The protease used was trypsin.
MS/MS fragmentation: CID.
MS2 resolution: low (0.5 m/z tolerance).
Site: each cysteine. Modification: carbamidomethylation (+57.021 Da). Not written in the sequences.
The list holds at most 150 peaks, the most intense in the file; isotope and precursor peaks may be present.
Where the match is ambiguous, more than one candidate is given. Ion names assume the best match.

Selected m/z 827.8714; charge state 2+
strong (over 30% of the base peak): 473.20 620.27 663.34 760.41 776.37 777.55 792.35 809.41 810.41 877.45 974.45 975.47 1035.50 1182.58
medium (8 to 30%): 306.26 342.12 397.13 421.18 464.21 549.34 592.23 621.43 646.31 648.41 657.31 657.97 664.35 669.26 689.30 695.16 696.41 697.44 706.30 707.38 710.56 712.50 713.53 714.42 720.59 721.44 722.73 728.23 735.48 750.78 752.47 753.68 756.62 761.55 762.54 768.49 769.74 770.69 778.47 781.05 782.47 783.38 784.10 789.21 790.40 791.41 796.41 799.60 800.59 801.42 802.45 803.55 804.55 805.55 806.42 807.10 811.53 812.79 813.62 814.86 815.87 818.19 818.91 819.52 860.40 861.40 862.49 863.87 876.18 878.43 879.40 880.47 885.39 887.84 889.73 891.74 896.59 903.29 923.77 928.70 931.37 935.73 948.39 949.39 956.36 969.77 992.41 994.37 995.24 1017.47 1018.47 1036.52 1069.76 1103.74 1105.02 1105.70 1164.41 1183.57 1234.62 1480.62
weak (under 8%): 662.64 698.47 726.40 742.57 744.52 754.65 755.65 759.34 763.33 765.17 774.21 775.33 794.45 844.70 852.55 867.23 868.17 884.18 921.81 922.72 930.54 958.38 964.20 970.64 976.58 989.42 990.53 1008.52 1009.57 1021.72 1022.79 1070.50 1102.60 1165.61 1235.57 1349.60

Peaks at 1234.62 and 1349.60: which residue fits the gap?
Observed difference: 114.98. Matching residue: aspartate (D). Residue mass: 115.03.

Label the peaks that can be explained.
306.26 = y(2) +MR, 421.18 = y(3) +D, 549.34 = y(4) +Q, 663.34 = y(5) +N, 776.37 = y(6) +L, 877.45 = y(7) +T, 948.39 = y(8) +A, 1035.50 = y(9) +S, 1182.58 = y(10) +F, 657.31 = y(11)++ +M, 342.12 = b(3) +[Gln->pyro-Glu]-QVM, 473.20 = b(4) +M, 620.27 = b(5) +F, 707.38 = b(6) +S, 879.40 = b(8) +AT, 992.41 = b(9) +L, 1234.62 = b(11) +NQ, 1349.60 = b(12) +D, 1480.62 = b(13) +M, 646.31 = y(5)-NH3, 759.34 = y(6)-NH3, 860.40 = y(7)-NH3, 930.54 = y(8)-H2O, 1017.47 = y(9)-H2O, 1018.47 = y(9)-NH3, 689.30 = b(6)-H2O, 760.41 = b(7)-H2O, 861.40 = b(8)-H2O, 974.45 = b(9)-H2O, 592.23 = a(5), 818.91 = parent-H2O++, 621.43 = b(5) isotope, 664.35 = y(5) isotope, 761.55 = b(7)-H2O isotope, 862.49 = b(8)-H2O isotope, 878.43 = y(7) isotope, 880.47 = b(8) isotope, 949.39 = y(8) isotope, 975.47 = b(9)-H2O isotope, 1036.52 = y(9) isotope, 1183.57 = y(10) isotope, 1235.57 = b(11) isotope

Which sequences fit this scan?
[Gln->pyro-Glu]-QVMMFSATLNQDMR - confident